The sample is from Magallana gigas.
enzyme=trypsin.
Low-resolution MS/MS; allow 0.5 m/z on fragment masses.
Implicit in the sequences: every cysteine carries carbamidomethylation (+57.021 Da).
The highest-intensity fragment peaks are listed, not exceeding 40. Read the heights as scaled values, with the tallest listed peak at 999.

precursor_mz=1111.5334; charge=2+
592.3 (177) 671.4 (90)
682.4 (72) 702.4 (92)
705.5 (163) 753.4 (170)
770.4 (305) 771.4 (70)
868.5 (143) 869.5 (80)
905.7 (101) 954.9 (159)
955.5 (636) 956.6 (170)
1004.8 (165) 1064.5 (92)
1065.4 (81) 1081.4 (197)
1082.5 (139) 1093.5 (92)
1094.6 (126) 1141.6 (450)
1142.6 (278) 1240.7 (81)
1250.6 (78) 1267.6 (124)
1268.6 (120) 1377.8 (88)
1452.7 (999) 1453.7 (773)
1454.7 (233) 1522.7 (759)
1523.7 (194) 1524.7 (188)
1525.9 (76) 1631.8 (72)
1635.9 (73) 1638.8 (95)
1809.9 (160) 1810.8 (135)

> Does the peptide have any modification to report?
No.

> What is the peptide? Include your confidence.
{"VDVVGDNAPDVWSYLTENTK": "99%"}

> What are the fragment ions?
592.3 -> y5, 671.4 -> a7, 682.4 -> b7-NH3, 705.5 -> y6, 753.4 -> b8-NH3 or y13-H2O++, 770.4 -> b8, 771.4 -> b8 M+1, 868.5 -> y7, 869.5 -> y7 M+1, 905.7 -> y16++, 954.9 -> y17++, 955.5 -> y8, 956.6 -> y8 M+1, 1004.8 -> y18++, 1064.5 -> b11-NH3, 1081.4 -> b11, 1082.5 -> b11 M+1, 1141.6 -> y9, 1142.6 -> y9 M+1, 1240.7 -> y10, 1250.6 -> b12-NH3, 1267.6 -> b12, 1268.6 -> b12 M+1, 1452.7 -> y12, 1453.7 -> y12 M+1, 1523.7 -> y13, 1524.7 -> y13 M+1, 1809.9 -> y16, 1810.8 -> y16 M+1

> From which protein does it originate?
Glutathione peroxidase (CGI_10002435, K1QZA5), residues 80 to 99.

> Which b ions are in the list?
b8, b11 and b12.